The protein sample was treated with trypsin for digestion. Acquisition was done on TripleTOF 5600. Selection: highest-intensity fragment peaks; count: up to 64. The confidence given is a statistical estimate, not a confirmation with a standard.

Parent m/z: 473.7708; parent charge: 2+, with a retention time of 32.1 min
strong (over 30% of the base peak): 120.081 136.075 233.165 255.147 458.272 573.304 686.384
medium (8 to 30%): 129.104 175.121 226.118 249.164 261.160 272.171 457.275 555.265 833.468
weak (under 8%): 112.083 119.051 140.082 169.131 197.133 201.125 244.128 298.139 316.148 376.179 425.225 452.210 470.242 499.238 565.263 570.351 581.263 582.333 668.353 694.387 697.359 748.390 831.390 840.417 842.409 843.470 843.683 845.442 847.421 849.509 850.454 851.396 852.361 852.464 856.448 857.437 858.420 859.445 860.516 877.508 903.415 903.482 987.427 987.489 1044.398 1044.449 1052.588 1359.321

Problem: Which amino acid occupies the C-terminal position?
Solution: Residue: arginine (R).

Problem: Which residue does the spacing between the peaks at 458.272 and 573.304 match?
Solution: The peaks are 115.032 apart, matching aspartate (D) with residue mass 115.027.

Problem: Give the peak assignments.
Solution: {"686.384": "y6", "458.272": "y4", "573.304": "y5", "233.165": "a2", "120.081": "F immonium", "255.147": "y2-NH3", "272.171": "y2", "261.160": "b2", "175.121": "y1", "316.148": "IDS internal", "298.139": "IDS-H2O internal"}

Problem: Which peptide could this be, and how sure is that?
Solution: {"LFIDSVPR": "98%"}

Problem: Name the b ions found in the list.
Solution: b2.